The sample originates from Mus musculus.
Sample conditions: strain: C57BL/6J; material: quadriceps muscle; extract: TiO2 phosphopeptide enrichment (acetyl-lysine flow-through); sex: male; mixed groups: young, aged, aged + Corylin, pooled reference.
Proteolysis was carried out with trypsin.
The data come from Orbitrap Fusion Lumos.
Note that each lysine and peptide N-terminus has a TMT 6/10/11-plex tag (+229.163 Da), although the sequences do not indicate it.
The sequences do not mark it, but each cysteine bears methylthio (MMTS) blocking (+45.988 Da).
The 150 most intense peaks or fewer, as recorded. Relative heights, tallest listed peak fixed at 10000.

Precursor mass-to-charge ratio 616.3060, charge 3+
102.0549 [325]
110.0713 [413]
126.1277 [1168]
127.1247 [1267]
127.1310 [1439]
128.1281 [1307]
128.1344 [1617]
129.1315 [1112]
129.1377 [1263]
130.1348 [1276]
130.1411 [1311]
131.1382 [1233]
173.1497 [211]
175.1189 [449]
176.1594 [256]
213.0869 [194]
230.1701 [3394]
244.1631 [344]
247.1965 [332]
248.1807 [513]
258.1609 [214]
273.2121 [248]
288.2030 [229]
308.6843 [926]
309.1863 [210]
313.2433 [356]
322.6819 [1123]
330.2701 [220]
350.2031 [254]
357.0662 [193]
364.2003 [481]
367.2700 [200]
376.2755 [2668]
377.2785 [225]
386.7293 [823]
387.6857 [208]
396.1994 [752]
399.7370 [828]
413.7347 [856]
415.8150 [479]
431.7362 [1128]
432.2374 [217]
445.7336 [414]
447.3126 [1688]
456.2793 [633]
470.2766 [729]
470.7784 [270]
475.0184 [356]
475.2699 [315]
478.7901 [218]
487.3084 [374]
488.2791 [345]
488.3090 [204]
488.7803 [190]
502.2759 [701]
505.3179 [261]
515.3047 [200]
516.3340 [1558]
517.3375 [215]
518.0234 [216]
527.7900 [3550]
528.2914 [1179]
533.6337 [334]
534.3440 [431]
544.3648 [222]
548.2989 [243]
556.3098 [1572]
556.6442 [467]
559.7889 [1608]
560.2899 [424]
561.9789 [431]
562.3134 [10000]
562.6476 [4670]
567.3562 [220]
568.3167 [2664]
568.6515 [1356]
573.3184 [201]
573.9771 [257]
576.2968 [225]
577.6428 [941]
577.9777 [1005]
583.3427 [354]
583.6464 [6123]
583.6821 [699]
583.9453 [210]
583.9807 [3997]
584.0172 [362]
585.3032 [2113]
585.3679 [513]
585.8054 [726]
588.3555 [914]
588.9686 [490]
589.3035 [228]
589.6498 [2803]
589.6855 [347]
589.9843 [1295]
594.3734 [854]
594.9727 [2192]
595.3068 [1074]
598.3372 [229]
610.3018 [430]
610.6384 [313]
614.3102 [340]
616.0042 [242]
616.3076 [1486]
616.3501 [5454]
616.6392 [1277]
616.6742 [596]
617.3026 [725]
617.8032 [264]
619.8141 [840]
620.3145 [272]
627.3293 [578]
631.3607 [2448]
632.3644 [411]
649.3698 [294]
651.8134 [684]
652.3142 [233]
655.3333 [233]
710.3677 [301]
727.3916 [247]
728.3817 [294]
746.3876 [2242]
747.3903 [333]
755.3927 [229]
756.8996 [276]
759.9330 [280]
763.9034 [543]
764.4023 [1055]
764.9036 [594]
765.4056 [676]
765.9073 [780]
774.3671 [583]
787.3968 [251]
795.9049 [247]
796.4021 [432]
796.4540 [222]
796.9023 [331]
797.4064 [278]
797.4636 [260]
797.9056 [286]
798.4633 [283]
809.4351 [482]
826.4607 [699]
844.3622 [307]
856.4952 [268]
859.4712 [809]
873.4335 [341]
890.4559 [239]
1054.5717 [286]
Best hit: REEM(ox)VLDDS(ph)AK - 0.99
Molecular formula: C68[13C]8H130N17[15N]2O29PS | Precursor error: +0.7 ppm | Intensity explained: 43% | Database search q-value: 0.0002 | Protein: Sarcoplasmic/endoplasmic reticulum calcium ATPase 1 (Atp2a1, Q8R429) | Position in protein: 573-583 | Taxon: Mus musculus | Observed mass: 1845.896 Da
Marked peaks: 102.0549 imm(E), 126.1277 reporter ion, 127.1247 reporter ion, 127.1310 reporter ion, 128.1281 reporter ion, 128.1344 reporter ion, 129.1315 reporter ion, 129.1377 reporter ion, 130.1348 reporter ion, 130.1411 reporter ion, 131.1382 reporter ion, 230.1701 whole tag, 258.1609 b2^2+, 322.6819 b3^2+, 376.2755 y1, 377.2785 y1 isotope, 387.6857 b4-NH3^2+, 396.1994 b4^2+, 445.7336 b5^2+, 447.3126 y2, 502.2759 b6^2+, 516.3340 y3-H3PO4, 517.3375 y3-H3PO4 isotope, 559.7889 b7^2+, 560.2899 b7^2+ isotope, 583.6464 parent-H3PO4^3+, 583.9807 parent-H3PO4^3+ isotope, 594.9727 parent-CH4SO^3+, 595.3068 parent-CH4SO^3+ isotope, 610.3018 parent-H2O^3+, 610.6384 parent-H2O^3+ isotope, 614.3102 y3, 616.3076 parent^3+, 616.6392 parent^3+ isotope, 627.3293 b3-NH3, 631.3607 y4-H3PO4, 632.3644 y4-H3PO4 isotope, 651.8134 b9-H3PO4^2+, 652.3142 b9-H3PO4^2+ isotope, 727.3916 b4-CH4SO, 746.3876 y5-H3PO4, 747.3903 y5-H3PO4 isotope, 774.3671 b4-NH3, 826.4607 b5-CH4SO, 844.3622 y5, 859.4712 y6-H3PO4, 873.4335 b5-NH3, 890.4559 b5, 1054.5717 b7-CH4SO